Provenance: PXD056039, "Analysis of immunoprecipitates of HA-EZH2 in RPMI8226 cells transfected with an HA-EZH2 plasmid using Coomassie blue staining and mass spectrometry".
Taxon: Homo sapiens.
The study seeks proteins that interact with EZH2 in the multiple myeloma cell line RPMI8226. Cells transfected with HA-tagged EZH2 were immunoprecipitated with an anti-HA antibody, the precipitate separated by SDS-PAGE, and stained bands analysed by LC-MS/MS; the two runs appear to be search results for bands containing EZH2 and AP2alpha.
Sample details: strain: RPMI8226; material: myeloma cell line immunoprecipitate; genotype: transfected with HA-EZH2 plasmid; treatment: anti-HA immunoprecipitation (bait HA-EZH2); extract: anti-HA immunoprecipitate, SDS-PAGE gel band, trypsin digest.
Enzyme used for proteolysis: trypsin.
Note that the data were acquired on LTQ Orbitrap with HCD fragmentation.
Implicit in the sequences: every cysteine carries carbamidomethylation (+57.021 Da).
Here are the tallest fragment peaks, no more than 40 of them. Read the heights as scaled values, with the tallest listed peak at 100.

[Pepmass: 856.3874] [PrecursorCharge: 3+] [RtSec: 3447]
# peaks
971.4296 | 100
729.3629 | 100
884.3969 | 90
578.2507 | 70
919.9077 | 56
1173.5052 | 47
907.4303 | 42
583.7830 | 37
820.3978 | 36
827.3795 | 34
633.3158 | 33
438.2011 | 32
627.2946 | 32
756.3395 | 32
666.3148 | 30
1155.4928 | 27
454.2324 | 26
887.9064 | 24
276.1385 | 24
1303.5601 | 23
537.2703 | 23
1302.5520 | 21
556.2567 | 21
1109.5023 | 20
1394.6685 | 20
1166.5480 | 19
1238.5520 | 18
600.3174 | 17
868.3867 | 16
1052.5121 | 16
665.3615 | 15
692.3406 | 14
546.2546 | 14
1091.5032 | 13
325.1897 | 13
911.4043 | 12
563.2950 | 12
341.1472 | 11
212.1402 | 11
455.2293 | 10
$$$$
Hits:
1. M[Oxidation]KPNIEPPENVEW[Dioxidation]SGAEASMFR (less likely, 35%)
Labelled peaks:
212.1402 → b2-64
276.1385 → b2
325.1897 → internal PNI
341.1472 → internal PEN
438.2011 → internal PPEN
454.2324 → internal PNIE
537.2703 → internal PPENV
578.2507 → y10-18(2+)
583.7830 → b10(2+)
600.3174 → b5
633.3158 → b11(2+)
665.3615 → b6-64
666.3148 → internal PPENVE
729.3629 → b6
919.9077 → y16(2+)
1052.5121 → b9
1155.4928 → y10-18
1166.5480 → b10
1173.5052 → y10
1302.5520 → y11
1303.5601 → y11 iso1
1394.6685 → b12